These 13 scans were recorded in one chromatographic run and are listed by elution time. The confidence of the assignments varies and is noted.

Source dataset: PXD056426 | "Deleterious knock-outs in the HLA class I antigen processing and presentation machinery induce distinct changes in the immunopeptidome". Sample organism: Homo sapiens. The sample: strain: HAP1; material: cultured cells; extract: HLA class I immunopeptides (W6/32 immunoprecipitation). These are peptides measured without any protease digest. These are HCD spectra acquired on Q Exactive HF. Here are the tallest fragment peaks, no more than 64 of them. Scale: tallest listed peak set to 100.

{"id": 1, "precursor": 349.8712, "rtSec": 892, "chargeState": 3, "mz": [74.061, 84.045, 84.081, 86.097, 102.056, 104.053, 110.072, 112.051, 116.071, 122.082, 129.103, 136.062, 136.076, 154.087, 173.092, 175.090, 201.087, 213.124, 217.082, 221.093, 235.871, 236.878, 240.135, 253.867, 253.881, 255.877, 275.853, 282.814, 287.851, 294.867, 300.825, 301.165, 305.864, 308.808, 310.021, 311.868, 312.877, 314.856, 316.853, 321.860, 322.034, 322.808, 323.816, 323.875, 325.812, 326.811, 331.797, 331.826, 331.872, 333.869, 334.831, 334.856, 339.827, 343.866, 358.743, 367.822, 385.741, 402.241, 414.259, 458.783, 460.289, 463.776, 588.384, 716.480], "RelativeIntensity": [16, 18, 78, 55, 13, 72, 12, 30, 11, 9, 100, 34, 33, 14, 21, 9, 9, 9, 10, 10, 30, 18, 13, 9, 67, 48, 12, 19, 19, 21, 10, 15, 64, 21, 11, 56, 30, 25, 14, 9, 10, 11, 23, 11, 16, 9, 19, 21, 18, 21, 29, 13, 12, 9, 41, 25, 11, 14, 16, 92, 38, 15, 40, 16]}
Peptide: MAEKKTRAL - 90%
Molecular formula: C44H82N14O13S
Precursor mass error: +1.1 ppm
Residues the ladder does not order: A2-E3, T6-L9
Annotated peaks: 458.783 y8(2+) | 84.081 K-NH3 immonium | 104.053 M immonium | 86.097 L/I immonium | 358.743 y6(2+) | 588.384 y5 | 460.289 y4 | 84.045 E-H2O immonium | 74.061 T immonium | 414.259 y7-H2O(2+) | 716.480 y6 | 102.056 E immonium | 343.866 prec-H2O(3+) | 175.090 a2

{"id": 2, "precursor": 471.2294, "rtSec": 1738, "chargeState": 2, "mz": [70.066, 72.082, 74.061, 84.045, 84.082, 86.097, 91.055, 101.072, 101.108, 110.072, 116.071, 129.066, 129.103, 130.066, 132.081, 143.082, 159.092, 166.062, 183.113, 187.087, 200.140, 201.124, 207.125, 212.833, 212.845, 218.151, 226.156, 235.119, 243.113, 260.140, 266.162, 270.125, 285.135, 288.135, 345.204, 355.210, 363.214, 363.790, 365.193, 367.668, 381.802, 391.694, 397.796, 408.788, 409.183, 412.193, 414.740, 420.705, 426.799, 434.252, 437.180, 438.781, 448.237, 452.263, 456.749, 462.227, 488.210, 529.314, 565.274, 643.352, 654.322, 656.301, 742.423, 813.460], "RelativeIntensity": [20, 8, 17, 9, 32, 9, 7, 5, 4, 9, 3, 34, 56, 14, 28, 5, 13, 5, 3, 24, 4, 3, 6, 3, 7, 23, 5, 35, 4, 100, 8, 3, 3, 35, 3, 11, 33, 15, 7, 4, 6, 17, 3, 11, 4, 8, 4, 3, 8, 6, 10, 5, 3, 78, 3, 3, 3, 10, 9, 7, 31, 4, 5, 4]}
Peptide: TWSDPHKA - 95%
Molecular formula: C42H60N12O13
Precursor mass error: +4.2 ppm
Residues the ladder does not order: S3-D4, K7-A8
Annotated peaks: 260.140 a2 | 452.263 y4 | 288.135 b2 | 235.119 int. PH | 363.214 int. PHK | 84.082 K-NH3 immonium | 654.322 y6 | 218.151 y2 | 70.066 P immonium | 74.061 a1 | 159.092 W immonium | 355.210 y3 | 437.180 int. SDPH | 110.072 H immonium | 266.162 int. HK | 412.193 y7-NH3(2+) | 434.252 y4-H2O | 207.125 int. PH-CO | 200.140 y2-H2O | 101.108 K immonium | 420.705 y7(2+) | 201.124 y2-NH3 | 462.227 prec-H2O(2+) | 270.125 b2-H2O

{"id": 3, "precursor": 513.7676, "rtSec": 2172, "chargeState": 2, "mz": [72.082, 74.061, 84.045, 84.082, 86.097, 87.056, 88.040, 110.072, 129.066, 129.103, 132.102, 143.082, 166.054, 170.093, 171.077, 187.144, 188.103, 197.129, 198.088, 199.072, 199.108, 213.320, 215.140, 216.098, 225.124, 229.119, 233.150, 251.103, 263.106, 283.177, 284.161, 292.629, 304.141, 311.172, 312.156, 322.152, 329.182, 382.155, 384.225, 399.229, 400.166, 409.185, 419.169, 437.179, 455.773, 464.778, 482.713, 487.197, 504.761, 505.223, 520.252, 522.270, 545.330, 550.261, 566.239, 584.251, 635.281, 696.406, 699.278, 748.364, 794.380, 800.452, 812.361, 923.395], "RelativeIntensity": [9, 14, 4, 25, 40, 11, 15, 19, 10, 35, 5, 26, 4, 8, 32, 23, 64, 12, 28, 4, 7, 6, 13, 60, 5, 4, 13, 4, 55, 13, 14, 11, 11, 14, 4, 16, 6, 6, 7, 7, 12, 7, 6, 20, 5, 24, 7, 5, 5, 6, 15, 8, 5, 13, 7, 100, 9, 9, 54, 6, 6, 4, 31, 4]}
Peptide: no confident match

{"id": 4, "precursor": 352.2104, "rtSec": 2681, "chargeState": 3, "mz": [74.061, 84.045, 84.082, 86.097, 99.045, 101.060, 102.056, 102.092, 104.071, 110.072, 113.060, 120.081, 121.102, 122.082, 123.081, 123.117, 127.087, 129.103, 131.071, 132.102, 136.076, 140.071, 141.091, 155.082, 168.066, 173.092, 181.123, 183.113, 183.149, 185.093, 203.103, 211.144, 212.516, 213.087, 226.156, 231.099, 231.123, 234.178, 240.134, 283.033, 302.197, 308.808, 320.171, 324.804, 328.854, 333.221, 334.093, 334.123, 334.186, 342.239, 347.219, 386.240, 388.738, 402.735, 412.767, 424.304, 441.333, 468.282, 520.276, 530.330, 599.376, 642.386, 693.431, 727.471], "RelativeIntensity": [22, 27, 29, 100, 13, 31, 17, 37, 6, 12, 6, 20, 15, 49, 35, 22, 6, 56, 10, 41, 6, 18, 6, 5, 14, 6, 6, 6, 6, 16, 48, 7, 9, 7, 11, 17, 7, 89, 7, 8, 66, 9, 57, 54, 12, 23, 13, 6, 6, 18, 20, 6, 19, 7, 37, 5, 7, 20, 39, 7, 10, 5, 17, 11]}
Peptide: TEPEKLPLK - 25%; other - 75%
Annotated peaks: 86.097 L/I immonium | 129.103 y1-H2O | 203.103 a2 | 412.767 y7(2+) | 84.082 K-NH3 immonium | 84.045 E-H2O immonium | 74.061 y1(2+) | 468.282 y8-H2O(2+) | 102.056 E immonium | 231.099 b2 | 727.471 y6 | 213.087 b2-H2O

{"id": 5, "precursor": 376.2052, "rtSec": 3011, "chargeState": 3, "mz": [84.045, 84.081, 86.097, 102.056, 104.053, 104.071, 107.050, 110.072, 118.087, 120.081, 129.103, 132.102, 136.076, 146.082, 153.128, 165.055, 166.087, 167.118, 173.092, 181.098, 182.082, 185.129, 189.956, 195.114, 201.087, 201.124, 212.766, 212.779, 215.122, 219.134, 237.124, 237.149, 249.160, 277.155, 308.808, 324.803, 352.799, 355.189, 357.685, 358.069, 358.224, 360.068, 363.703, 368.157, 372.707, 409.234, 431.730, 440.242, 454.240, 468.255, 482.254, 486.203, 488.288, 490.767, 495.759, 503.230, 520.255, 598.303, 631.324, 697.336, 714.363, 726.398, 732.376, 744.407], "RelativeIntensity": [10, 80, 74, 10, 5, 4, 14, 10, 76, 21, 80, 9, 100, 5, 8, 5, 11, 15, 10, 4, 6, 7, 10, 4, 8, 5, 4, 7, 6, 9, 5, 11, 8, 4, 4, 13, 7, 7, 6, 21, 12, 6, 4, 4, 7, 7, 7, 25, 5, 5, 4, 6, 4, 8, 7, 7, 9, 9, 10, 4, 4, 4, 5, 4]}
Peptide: KESVLSTYTV - 40%; other - 60%
Annotated peaks: 136.076 Y immonium | 84.081 K-NH3 immonium | 118.087 y1 | 86.097 L/I immonium | 102.056 E immonium | 173.092 b3(2+) | 84.045 E-H2O immonium | 219.134 y2 | 201.124 y2-H2O

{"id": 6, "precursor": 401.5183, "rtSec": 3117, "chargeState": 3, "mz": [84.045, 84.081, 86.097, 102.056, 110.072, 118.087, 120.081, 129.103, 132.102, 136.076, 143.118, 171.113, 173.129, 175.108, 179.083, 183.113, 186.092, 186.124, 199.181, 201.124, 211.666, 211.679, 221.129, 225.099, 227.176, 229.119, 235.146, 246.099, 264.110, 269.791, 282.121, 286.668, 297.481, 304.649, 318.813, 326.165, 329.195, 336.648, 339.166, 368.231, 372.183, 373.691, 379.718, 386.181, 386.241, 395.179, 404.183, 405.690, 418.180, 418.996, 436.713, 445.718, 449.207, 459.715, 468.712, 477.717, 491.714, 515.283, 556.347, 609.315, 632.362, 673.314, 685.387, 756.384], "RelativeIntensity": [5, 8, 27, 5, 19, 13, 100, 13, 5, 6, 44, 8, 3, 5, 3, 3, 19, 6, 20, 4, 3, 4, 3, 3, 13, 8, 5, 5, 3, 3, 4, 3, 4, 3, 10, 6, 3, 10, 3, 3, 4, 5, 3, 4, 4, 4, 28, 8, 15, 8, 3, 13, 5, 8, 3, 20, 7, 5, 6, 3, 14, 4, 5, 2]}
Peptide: no peptide assigned

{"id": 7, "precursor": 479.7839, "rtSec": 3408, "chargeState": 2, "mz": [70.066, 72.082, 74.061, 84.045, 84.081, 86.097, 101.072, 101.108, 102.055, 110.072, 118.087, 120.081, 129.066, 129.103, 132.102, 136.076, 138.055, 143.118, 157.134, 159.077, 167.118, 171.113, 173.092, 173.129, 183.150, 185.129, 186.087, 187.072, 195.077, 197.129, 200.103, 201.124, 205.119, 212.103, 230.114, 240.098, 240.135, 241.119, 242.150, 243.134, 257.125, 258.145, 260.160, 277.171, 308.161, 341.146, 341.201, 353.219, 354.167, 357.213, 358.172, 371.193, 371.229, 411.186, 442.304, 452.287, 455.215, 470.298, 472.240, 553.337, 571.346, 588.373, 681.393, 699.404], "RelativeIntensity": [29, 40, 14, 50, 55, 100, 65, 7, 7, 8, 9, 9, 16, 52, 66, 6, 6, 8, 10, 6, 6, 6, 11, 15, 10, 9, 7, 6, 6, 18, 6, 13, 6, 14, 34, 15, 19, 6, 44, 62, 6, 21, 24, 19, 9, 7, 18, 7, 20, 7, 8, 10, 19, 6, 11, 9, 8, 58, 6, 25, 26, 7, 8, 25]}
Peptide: KELVTQQL - 98%
Molecular formula: C42H75N11O14
Precursor mass error: +3.9 ppm
Residues the ladder does not order: K1-E2
Annotated peaks: 86.097 L/I immonium | 132.102 y1 | 101.072 Q immonium | 243.134 y2-NH3 | 470.298 b4 | 84.081 K-NH3 immonium | 84.045 E-H2O immonium | 242.150 y2-H2O | 72.082 V immonium | 230.114 int. TQ | 571.346 b5 | 553.337 b5-H2O | 699.404 b6 | 260.160 y2 | 258.145 b2 | 240.135 b2-H2O | 277.171 b5-H2O(2+) | 371.229 b3 | 341.201 b6-H2O(2+) | 173.129 int. VT-CO | 212.103 int. TQ-H2O | 74.061 T immonium | 201.124 int. VT | 442.304 a4 | 371.193 y3-NH3 | 452.287 b4-H2O | 358.172 int. TQQ | 681.393 b6-H2O | 353.219 b3-H2O | 102.055 E immonium | 101.108 a1 | 241.119 b2-NH3 | 472.240 y4-NH3 | 257.125 int. QQ

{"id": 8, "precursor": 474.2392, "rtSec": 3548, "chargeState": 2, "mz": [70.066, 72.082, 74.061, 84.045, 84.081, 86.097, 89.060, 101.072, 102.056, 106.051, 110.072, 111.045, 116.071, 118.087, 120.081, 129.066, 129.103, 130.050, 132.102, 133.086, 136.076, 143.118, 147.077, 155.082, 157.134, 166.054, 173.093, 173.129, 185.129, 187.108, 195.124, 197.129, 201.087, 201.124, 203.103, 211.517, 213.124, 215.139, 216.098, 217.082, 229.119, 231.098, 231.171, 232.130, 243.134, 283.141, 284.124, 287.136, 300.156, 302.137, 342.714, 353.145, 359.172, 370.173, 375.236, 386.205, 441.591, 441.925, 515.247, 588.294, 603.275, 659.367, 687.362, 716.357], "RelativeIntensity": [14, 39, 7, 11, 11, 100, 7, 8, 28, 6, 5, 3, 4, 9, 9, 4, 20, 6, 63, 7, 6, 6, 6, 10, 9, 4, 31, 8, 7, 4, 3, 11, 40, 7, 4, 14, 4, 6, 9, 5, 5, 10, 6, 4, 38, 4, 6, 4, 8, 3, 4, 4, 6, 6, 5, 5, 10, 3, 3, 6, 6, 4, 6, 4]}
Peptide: AEVSQATEL - 30%; other - 70%
Annotated peaks: 86.097 L/I immonium | 132.102 y1 | 201.087 b2 | 72.082 V immonium | 243.134 y2-H2O | 173.093 a2 | 102.056 E immonium | 84.045 E-H2O immonium | 231.098 int. TE | 216.098 int. SQ | 101.072 Q immonium | 300.156 b3 | 201.124 int. EV-CO | 74.061 T immonium | 284.124 int. ATE-H2O | 229.119 int. EV | 386.205 int. VSQA | 203.103 int. TE-CO | 287.136 int. SQA | 187.108 int. VS | 515.247 b5 | 302.137 int. ATE

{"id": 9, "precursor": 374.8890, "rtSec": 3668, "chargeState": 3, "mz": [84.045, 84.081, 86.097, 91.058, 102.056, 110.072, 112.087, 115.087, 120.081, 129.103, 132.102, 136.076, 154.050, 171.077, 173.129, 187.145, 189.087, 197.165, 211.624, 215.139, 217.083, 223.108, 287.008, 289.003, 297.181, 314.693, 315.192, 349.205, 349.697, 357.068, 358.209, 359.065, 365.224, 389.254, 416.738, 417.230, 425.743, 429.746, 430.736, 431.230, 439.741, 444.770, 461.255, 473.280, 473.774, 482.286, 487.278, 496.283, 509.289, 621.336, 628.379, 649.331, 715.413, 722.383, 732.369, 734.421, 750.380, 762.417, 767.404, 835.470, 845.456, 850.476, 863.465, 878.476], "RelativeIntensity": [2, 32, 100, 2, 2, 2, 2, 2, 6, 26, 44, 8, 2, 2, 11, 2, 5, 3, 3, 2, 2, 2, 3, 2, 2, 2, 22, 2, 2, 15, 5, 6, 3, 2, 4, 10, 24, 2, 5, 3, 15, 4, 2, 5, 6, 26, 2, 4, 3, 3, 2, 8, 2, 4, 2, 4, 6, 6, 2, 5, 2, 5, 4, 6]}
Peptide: SYIRTEKLL - 65%; other - 35%
Annotated peaks: 86.097 L/I immonium | 132.102 y1 | 84.081 K-NH3 immonium | 439.741 b7(2+) | 136.076 Y immonium | 750.380 b6 | 878.476 b7 | 430.736 b7-H2O(2+) | 850.476 a7 | 722.383 a6 | 496.283 b8(2+) | 621.336 b5 | 431.230 b7-NH3(2+) | 223.108 a2 | 102.056 E immonium | 487.278 b8-H2O(2+) | 112.087 R-NH3 immonium | 187.145 y3(2+) | 84.045 E-H2O immonium | 732.369 b6-H2O

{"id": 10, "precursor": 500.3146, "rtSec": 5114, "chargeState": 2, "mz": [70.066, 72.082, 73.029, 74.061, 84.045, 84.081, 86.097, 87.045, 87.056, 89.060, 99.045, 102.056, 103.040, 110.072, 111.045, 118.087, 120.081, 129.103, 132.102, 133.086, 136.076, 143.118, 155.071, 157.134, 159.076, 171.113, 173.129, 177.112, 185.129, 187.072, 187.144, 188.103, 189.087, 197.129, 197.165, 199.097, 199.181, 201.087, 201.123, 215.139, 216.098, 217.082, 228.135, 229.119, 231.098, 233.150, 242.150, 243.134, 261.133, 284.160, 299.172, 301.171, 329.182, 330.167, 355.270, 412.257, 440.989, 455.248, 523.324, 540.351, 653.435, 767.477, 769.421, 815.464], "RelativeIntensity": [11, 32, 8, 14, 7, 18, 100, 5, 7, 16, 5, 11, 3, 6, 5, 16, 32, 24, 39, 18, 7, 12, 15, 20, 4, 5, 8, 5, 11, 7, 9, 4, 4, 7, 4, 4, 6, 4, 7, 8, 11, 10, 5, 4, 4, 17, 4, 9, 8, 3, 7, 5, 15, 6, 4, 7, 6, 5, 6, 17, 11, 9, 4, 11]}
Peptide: KLLNAINTL - 95%
Molecular formula: C45H82N12O13
Precursor mass error: +2.2 ppm
Residues the ladder does not order: K1-L3, N4-A5
Annotated peaks: 86.097 L/I immonium | 132.102 y1 | 84.081 K-NH3 immonium | 233.150 y2 | 540.351 b5 | 329.182 y3-H2O | 74.061 T immonium | 653.435 b6 | 767.477 b7 | 215.139 y2-H2O | 299.172 int. LNA | 412.257 int. LLNA | 87.056 N immonium | 523.324 b5-NH3 | 330.167 y3-NH3 | 355.270 b3

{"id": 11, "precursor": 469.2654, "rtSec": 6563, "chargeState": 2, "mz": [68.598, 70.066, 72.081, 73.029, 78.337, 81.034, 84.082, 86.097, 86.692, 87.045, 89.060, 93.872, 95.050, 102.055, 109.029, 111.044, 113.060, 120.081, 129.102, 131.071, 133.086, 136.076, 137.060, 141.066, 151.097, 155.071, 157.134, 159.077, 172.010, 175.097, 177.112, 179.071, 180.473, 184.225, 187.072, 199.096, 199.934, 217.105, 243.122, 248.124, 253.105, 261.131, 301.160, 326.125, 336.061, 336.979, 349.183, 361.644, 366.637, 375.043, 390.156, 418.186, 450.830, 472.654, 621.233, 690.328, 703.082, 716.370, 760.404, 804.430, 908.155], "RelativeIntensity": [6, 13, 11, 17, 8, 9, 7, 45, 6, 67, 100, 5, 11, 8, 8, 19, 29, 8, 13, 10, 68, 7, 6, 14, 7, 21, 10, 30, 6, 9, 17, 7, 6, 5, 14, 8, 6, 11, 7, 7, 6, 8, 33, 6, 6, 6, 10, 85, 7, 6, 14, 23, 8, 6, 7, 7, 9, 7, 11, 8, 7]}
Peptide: no confident match

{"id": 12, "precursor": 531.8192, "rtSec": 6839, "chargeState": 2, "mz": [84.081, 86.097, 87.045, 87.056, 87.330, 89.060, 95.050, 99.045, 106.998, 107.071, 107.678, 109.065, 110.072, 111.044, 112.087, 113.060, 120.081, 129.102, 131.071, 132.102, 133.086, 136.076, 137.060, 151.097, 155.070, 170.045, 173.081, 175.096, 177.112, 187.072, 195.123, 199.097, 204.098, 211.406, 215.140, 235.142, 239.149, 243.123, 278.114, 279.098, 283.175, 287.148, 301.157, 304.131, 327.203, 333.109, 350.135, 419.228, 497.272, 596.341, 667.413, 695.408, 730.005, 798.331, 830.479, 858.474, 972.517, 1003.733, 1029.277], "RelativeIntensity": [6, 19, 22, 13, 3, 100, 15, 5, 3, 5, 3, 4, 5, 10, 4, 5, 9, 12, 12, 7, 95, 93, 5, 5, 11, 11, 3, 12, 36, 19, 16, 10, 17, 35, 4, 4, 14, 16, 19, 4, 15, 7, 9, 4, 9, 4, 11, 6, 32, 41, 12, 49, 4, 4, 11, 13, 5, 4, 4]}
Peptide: KLPQVEHVL - 35%; other - 65%
Annotated peaks: 695.408 b6 | 596.341 y5 | 497.272 y4 | 86.097 L/I immonium | 667.413 a6 | 132.102 y1 | 84.081 K-NH3 immonium | 110.072 H immonium

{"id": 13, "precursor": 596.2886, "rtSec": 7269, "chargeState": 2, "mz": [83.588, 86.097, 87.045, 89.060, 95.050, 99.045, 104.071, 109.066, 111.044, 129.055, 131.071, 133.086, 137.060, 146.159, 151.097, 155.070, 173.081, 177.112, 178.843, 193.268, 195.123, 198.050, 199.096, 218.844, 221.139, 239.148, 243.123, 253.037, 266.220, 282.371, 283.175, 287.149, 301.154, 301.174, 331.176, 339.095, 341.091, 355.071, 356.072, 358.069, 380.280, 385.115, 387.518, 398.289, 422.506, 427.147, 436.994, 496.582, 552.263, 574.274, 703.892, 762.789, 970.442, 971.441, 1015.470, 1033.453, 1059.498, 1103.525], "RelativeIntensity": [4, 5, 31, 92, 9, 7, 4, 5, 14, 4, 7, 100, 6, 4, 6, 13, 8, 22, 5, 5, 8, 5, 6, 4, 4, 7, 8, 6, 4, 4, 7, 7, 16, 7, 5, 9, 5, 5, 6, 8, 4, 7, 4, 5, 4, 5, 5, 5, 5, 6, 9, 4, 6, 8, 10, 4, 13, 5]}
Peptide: no reliable match